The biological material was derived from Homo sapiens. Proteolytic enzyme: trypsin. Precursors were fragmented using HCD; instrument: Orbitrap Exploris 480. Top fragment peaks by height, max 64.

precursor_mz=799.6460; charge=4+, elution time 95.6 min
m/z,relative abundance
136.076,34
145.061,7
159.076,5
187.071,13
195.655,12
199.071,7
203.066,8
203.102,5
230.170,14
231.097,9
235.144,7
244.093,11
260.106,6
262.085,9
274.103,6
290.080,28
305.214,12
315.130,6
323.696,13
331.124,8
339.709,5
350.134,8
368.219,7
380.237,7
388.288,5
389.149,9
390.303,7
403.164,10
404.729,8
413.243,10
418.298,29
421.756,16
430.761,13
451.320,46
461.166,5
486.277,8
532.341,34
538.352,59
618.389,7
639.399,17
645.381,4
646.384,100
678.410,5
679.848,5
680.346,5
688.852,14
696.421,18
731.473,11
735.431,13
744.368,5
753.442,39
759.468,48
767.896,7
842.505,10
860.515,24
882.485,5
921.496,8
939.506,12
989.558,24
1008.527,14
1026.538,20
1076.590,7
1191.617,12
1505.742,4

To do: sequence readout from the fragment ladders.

Precursor record: m/z 799.6460 | charge 4+ | neutral mass 3194.555 Da.

y ions read from the C-terminal end; the starting point is water plus a proton (19.018):
y1 451.320: +432.302 = K(+304.21)
y2 538.352: +87.032 = S
y3 639.399: +101.047 = T
y4 696.421: +57.022 = G
y5 753.442: +57.021 = G
y6 882.485: +129.043 = E
y7 939.506: +57.021 = G
y8 1026.538: +87.032 = S
Between the last y ion and the whole peptide (MH+): 2169.02 = a gap, left open

Reading the b ions from the N-terminus, with a proton (1.007) as the start:
b1 418.298: +417.291 = L/I with the terminal +304.21
b2 532.341: +114.043 = N
b3 646.384: +114.043 = N
b4 759.468: +113.084 = L/I
b5 860.515: +101.047 = T
b6 989.558: +129.043 = E
b7 1076.590: +87.032 = S
b8 1191.617: +115.027 = D
b(n) 1505.742: +314.125 = a gap that fits Q + W (order open)

b 1505.742 plus y 1026.538 differs from the neutral mass plus two protons by 664.29 = a gap, left open

Sequence with mass gaps: [TMTpro]-LNNLTESD(314.125 Da)(664.29 Da)SGEGGTSK[TMTpro]. Any L could be I.

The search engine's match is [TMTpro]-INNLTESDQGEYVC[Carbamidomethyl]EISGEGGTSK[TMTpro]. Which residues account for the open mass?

The gap of 314.125 is QGE, calculated 314.123.
The gap of 664.29 is YVC[Carbamidomethyl]EI, calculated 664.289.
Peptide mass: 3194.553 Da (calculated).

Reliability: 99%
Peak labels: 451.320 y1; 538.352 y2; 639.399 y3; 696.421 y4; 753.442 y5; 882.485 y6; 939.506 y7; 1026.538 y8; 418.298 b1; 532.341 b2; 646.384 b3; 759.468 b4; 860.515 b5; 989.558 b6; 1076.590 b7; 1191.617 b8; 1505.742 b11; 678.410 y4-H2O; 339.709 y4-H2O^2; 735.431 y5-H2O; 368.219 y5-H2O^2; 921.496 y7-H2O; 1008.527 y8-H2O; 842.505 b5-H2O; 390.303 a1; 618.389 a3; 731.473 a4; 145.061 internal SG; 159.076 internal GT; 187.071 internal GE; 203.066 internal SD; 203.102 internal TE-CO; 231.097 internal TE; 244.093 internal DQ; 260.106 internal VC[Carbamidomethyl]; 262.085 internal C[Carbamidomethyl]E-CO; 274.103 internal SGE; 290.080 internal C[Carbamidomethyl]E; 315.130 internal QGE; 331.124 internal SDQ; 350.134 internal GEY; 389.149 internal VC[Carbamidomethyl]E; 403.164 internal C[Carbamidomethyl]EI; 136.076 Y immonium; 305.214 tag ion